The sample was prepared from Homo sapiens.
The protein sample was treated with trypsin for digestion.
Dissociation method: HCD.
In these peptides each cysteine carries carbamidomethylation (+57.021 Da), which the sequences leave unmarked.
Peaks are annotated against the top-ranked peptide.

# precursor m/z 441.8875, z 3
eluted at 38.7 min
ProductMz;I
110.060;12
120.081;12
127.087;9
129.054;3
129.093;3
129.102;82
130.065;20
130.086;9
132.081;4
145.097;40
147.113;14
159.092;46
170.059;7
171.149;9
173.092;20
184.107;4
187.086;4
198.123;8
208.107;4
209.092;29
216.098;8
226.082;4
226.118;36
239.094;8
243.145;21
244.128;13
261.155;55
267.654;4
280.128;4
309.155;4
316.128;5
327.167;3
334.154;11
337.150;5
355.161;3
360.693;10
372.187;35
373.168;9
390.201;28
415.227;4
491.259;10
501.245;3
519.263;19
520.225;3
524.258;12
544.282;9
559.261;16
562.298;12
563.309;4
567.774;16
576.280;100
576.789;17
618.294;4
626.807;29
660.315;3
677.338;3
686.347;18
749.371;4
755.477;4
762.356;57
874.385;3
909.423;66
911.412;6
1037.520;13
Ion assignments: y1+ (147.113) | y2+ (261.155) | y3+ (390.201) | y4+ (576.280) | y5+ (762.356) | y6+ (909.423) | y7+ (1037.520) | y7++ (519.263) | y9++ (626.807) | b2+ (173.092) | b4+ (415.227) | b5+ (562.298) | y1-H2O+ (129.102) | y1-NH3+ (130.086) | y2-H2O+ (243.145) | y2-NH3+ (244.128) | y3-H2O+ (372.187) | y3-NH3+ (373.168) | y4-NH3++ (280.128) | y8-NH3++ (567.774) | y9-NH3++ (618.294) | b5-H2O+ (544.282) | a2+ (145.097) | internal TN (216.098) | internal WE (316.128) | internal FW (334.154) | internal TNKF (491.259) | imm. F (120.081) | imm. W (159.092)
Top candidate: ATNKFWWENK - 99%
Calculated mass: 1322.6408 Da | Precursor error: -0.1 ppm | Source protein: Centrosomal AT-AC splicing factor (CENATAC, Q86UT8) | Protein positions: 101-110 | Neutral mass: 1322.641 Da | Order taken from the database: none